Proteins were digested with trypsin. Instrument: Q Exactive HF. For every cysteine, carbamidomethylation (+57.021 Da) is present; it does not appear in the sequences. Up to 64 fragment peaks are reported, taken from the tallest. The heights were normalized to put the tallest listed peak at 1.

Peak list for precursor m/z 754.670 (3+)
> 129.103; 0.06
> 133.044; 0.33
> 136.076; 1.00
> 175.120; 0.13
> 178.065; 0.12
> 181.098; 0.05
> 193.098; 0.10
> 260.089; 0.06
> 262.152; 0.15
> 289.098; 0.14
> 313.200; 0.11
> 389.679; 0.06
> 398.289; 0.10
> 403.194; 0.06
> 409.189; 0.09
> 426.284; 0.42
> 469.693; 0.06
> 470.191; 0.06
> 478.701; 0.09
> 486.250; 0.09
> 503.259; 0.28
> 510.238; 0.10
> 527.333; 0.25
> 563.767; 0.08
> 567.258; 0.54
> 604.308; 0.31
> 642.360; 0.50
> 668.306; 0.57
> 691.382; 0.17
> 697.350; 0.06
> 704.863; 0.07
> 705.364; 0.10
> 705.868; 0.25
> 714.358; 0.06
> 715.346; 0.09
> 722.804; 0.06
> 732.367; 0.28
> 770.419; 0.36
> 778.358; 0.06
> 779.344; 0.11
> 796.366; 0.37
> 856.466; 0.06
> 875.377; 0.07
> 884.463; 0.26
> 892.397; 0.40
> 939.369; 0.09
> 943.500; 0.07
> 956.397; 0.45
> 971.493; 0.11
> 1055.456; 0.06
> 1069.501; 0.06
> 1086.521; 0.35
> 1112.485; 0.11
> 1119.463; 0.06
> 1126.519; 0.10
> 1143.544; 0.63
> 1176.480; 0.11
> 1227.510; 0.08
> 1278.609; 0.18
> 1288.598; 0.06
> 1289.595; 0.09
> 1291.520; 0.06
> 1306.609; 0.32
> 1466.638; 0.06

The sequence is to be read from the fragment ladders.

Precursor m/z 754.670, charge 3+, neutral mass 2260.988 Da.

Reading the y ions from the C-terminus, with water plus a proton (19.018) as the start:
y1 175.120: +156.102 = R
y2 262.152: +87.032 = S
y3 409.189: +147.037 = M(+15.99)
y4 510.238: +101.049 = T
y5 567.258: +57.020 = G
y6 668.306: +101.048 = T
y7 796.366: +128.060 = Q
y8 956.397: +160.031 = C(+57.02)
y9 1119.463: +163.066 = Y
y10 1176.480: +57.017 = G
y11 1291.520: +115.040 = D
From the last y ion to the whole peptide (MH+): 970.48 = a gap, left open

b series, reading in from the N-terminus, initial value a proton (1.007):
b? 313.200: +312.193 = a mass that would fit R + R
b? 426.284: +113.084 = L/I
b? 527.333: +101.049 = T
b? 642.360: +115.027 = D
b? 770.419: +128.059 = Q
b? 884.463: +114.044 = N
b? 971.493: +87.030 = S
b? 1086.521: +115.028 = D
b? 1143.544: +57.023 = G
b? 1306.609: +163.065 = Y
b? 1466.638: +160.029 = C(+57.02)

Putting the steps together: <312.193>LTDQNSDGYCQTGTM[Oxidation]SR. This is not a full sequence. Each L may be isoleucine.

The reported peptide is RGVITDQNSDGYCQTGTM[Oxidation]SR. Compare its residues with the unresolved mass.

312.193: RGV, 312.191 by calculation
Peptide mass: 2260.980 Da (calculated).

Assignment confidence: 99%
Marked peaks:
- y1, 175.120
- y2, 262.152
- y3, 409.189
- y4, 510.238
- y5, 567.258
- y6, 668.306
- y7, 796.366
- y8, 956.397
- y8²⁺, 478.701
- y9, 1119.463
- y10, 1176.480
- y11, 1291.520
- b3, 313.200
- b4, 426.284
- b5, 527.333
- b6, 642.360
- b7, 770.419
- b8, 884.463
- b9, 971.493
- b9²⁺, 486.250
- b10, 1086.521
- b11, 1143.544
- b12, 1306.609
- b13, 1466.638
- y5-CH4SO, 503.259
- y6-CH4SO, 604.308
- y7-CH4SO, 732.367
- y7-H2O, 778.358
- y7-NH3, 779.344
- y7-H2O²⁺, 389.679
- y8-CH4SO, 892.397
- y8-NH3, 939.369
- y8-H2O²⁺, 469.693
- y8-NH3²⁺, 470.191
- y9-CH4SO, 1055.456
- y10-CH4SO, 1112.485
- y11-CH4SO, 1227.510
- b10-NH3, 1069.501
- b11-NH3, 1126.519
- b11-NH3²⁺, 563.767
- b12-H2O, 1288.598
- a4, 398.289
- a8, 856.466
- a9, 943.500
- a12, 1278.609
- SDG internal, 260.089
- CQ internal, 289.098
- imm C(cam), 133.044
- imm Y, 136.076